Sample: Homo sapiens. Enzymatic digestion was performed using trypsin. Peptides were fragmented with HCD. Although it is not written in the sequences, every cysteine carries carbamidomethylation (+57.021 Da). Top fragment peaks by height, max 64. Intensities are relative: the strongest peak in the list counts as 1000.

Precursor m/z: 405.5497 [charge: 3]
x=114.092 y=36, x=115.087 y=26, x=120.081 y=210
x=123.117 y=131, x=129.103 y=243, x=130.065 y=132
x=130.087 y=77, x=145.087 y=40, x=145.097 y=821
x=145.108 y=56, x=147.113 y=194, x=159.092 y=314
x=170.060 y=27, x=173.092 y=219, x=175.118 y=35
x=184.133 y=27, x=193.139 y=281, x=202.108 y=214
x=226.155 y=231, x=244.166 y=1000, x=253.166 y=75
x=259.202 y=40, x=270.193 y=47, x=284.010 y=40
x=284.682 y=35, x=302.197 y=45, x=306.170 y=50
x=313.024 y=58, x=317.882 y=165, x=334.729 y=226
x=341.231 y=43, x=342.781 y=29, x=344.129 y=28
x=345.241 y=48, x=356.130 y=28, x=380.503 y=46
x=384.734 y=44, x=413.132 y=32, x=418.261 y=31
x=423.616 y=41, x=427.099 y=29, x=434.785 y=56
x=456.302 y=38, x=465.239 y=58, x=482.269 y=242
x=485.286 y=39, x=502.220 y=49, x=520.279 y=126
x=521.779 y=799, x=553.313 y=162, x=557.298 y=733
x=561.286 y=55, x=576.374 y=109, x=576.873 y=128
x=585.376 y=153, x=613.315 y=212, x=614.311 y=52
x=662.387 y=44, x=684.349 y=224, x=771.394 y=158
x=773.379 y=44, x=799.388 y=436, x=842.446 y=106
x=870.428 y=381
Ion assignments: 147.113 y1 +K, 244.166 y2 +P, 561.286 y4 +MW, 465.239 y7++ +RPD, 521.779 y8++ +L, 557.298 y9++ +A, 173.092 b2 +TA, 129.103 y1-H2O, 130.087 y1-NH3, 226.155 y2-H2O, 145.097 a2, 270.193 LR internal, 341.231 ALR internal, 344.129 PDM internal, 159.092 imm W
Match: TALRPDMWPK [99%]
Modifications: none
Elemental formula: C55H87N15O14S
Error: -0.4 ppm
Share of listed intensity explained: 49%
Bond coverage: 6 of 9
Observed mass: 1213.627 Da
Order not fixed by the main ion series: R4-D6, M7-W8